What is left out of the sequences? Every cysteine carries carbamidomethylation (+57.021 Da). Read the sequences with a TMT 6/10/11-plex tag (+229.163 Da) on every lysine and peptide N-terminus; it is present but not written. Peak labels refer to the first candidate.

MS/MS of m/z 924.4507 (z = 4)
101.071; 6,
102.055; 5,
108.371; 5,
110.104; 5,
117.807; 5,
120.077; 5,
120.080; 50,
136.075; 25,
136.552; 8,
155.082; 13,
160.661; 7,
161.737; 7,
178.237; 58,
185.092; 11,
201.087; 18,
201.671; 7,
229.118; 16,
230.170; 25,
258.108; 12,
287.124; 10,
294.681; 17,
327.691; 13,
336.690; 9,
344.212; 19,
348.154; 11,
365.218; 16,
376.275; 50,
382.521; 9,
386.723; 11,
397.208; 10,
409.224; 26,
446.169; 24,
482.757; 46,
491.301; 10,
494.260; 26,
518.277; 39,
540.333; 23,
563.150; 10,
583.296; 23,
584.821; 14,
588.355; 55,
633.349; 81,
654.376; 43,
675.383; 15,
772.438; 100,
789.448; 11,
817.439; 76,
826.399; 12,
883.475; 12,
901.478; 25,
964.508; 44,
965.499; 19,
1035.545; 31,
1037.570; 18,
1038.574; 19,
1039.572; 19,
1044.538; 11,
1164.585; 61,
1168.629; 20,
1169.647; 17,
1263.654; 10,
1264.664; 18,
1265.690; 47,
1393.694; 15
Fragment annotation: 376.275 is y1+ +K; 491.301 is y2+ +D; 588.355 is y3+ +P; 294.681 is y3++; 675.383 is y4+ +S; 772.438 is y5+ +P; 386.723 is y5++; 901.478 is y6+ +E; 1168.629 is y9+ +PGI; 584.821 is y9++; 1265.690 is y10+ +P; 633.349 is y10++; 344.212 is b1+ +N; 540.333 is b3+ +PV; 654.376 is b4+ +N; 817.439 is b5+ +Y; 964.508 is b6+ +F; 1035.545 is b7+ +A; 1164.585 is b8+ +E; 1263.654 is b9+ +V; 883.475 is y6-H2O+; 789.448 is a5+; 155.082 is internal-PG; 185.092 is internal-PS; 201.087 is internal-AE; 229.118 is internal-EV; 258.108 is internal-EQ; 348.154 is internal-FAE; 365.218 is internal-PPGI; 397.208 is internal-PGIE; 446.169 is internal-PSNM(+15.99); 494.260 is internal-PPGIE; 101.071 is immonium Q; 102.055 is immonium E; 120.080 is immonium F; 136.075 is immonium Y; 230.170 is cleaved tag
Match: NPVNYFAEVEQMAFDPSNM(+15.99)PPGIEPSPDK (75%) or NPVNYFAEVEQM(+15.99)AFDPSNMPPGIEPSPDK (25%)
The site of the modification is ambiguous.

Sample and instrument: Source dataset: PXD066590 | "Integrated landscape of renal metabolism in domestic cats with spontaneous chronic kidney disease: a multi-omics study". This one is from Felis catus. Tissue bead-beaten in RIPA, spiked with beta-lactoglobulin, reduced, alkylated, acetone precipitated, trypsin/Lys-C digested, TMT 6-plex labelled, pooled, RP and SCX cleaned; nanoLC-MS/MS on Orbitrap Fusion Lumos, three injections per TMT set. Experimental condition: material: kidney cortex. Proteins were digested with trypsin. Run on Orbitrap Fusion Lumos.